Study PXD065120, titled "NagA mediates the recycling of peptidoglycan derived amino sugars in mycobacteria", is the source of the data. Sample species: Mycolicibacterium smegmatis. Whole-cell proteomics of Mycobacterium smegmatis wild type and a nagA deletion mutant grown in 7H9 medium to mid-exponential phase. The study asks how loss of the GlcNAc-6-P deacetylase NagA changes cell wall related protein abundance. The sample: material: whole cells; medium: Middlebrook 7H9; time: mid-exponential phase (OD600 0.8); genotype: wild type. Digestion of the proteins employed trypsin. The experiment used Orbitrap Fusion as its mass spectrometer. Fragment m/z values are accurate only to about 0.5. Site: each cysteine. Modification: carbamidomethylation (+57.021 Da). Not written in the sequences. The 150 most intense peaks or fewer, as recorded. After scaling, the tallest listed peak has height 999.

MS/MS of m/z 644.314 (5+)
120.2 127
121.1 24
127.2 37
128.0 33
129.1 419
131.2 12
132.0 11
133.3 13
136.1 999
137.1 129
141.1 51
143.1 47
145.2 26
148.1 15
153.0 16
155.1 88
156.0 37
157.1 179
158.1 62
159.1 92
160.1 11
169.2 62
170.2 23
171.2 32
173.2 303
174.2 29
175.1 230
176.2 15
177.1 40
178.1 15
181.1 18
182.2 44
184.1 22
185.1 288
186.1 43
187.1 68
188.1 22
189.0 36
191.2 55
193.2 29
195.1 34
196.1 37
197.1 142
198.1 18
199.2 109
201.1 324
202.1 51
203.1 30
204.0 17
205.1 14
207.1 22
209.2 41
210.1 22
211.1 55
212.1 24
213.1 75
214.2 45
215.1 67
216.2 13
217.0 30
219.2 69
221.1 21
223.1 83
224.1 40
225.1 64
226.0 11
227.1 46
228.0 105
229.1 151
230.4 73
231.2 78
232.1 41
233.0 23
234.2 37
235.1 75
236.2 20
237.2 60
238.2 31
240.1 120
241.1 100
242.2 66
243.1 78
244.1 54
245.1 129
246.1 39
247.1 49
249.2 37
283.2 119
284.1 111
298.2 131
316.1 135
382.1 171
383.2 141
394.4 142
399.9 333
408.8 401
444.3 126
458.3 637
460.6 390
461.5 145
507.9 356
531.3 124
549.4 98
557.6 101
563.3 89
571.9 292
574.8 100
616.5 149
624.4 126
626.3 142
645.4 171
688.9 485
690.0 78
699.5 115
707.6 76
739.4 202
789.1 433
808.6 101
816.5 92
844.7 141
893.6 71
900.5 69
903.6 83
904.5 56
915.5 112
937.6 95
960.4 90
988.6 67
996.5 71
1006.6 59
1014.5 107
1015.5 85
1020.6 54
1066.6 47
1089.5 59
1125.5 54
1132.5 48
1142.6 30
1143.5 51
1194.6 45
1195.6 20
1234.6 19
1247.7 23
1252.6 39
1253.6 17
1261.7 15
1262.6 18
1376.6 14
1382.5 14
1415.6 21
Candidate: HIDHPSEVVQVGDEVTVEVLDVDMDRER
Assignment confidence: 99%
Formula: C135H217N39O50S | Calculated mass: 3216.5357 Da | Intensity explained: 31% | Cleavages seen: 11 of 27 | From protein: Small ribosomal subunit protein bS1 (rpsA, A0QYY6) | Position in protein: 244-271 | Taxon: Mycolicibacterium smegmatis | Neutral mass: 3216.534 Da
Assignments: y1 (175.1), y9²⁺ (574.8), y10²⁺ (624.4), y11²⁺ (688.9), y13²⁺ (789.1), y16²⁺ (960.4), y22³⁺ (844.7), b7 (816.5), b7²⁺ (408.8), b8 (915.5), b8²⁺ (458.3), b9 (1014.5), b9²⁺ (507.9), b10 (1142.6), b10²⁺ (571.9), y1-H2O (157.1), b9-H2O (996.5), b10-NH3 (1125.5), a2 (223.1), y7²⁺ or y3 (460.6), b9 isotope (1015.5)